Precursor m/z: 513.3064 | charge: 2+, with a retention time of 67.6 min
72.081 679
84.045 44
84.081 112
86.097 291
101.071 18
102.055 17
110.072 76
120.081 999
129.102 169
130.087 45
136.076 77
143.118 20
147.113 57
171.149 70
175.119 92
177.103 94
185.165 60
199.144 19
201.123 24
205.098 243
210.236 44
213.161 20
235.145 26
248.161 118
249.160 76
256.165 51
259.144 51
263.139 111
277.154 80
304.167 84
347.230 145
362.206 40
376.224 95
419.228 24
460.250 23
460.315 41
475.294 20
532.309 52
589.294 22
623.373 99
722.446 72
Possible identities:
#1 FGVVYIVTK (prob. 0.99)
PTMs: none | Formula: C51H80N10O12 | Theoretical neutral mass: 1024.5957 Da | Matched intensity: 90% | Backbone bonds with an ion: 7 of 8 | Protein match: Clathrin heavy chain (BN1205_084360, B9PTE8) | Taxon: Toxoplasma gondii | Neutral mass: 1024.598 Da
Assigned peaks: 147.113 y1; 248.161 y2; 347.230 y3; 460.315 y4; 623.373 y5; 722.446 y6; 205.098 b2; 304.167 b3; 129.102 y1-H2O; 130.087 y1-NH3; 177.103 a2; 171.149 internal VV-CO; 185.165 internal IV-CO; 199.144 internal VV; 201.123 internal VT; 213.161 internal IV; 235.145 internal VY-CO; 249.160 internal YI-CO; 256.165 internal GVV; 263.139 internal VY; 277.154 internal YI; 362.206 internal VVY; 376.224 internal VYI; 419.228 internal GVVY; 475.294 internal VVYI; 72.081 immonium V; 84.081 immonium K-NH3; 86.097 immonium L/I; 120.081 immonium F; 136.076 immonium Y

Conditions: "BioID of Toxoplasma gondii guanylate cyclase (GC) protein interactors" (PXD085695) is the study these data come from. The origin of the sample is Toxoplasma gondii RH. Recorded for this sample: strain: RH; material: tachyzoites (purified from human foreskin fibroblasts); treatment: biotin 160 µM; time: 18 h; medium: D10 medium on human foreskin fibroblasts; extract: streptavidin pull-down of biotinylated proteins, on-bead trypsin digest. The proteins had been digested by trypsin. Note that the instrument was Q Exactive.